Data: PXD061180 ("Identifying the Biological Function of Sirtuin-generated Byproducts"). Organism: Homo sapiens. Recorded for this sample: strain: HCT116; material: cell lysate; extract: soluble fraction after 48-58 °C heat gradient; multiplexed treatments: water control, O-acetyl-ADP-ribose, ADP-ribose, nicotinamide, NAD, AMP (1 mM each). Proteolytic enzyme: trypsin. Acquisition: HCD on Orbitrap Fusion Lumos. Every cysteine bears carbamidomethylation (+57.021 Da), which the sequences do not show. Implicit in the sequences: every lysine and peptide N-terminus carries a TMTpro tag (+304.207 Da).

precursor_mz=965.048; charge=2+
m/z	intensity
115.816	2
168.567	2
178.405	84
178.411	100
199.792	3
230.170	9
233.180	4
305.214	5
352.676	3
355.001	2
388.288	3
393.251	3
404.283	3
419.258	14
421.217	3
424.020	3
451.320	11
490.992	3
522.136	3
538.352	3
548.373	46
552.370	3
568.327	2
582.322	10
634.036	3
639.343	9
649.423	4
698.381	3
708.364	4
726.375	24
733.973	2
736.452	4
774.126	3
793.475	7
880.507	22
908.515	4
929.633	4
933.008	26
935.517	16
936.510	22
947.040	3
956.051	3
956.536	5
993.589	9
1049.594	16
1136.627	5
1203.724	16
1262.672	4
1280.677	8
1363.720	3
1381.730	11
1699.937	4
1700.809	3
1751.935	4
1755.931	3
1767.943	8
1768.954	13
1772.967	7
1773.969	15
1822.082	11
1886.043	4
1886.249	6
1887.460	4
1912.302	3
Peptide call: NYGSPLISGSTPK
Assignment confidence: secure, 99%
Alternative assignments: none found
Molecular formula: C74[13C]14H143N17[15N]4O26 | Calculated monoisotopic mass: 1928.0864 Da | Bonds covered: 11 of 12 | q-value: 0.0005 | Organism: Homo sapiens | Neutral mass: 1928.081 Da | Order taken from the database: P5-L6
Identified fragments: {"y2": 548.373, "b4": 726.375, "y6": 880.507, "b6": 936.510, "b7": 1049.594, "y9": 1203.724, "b1": 419.258, "y1": 451.320, "b11": 1381.730, "b2": 582.322, "y7": 993.589, "b3": 639.343, "b10": 1280.677, "y5": 793.475, "cleaved tag": 305.214, "b8": 1136.627, "parent-NH3^2": 956.536, "a6": 908.515, "b10-H2O": 1262.672, "y4": 736.452, "b4-H2O": 708.364, "y3": 649.423, "b11-H2O": 1363.720, "a4": 698.381, "parent-H2O^2": 956.051}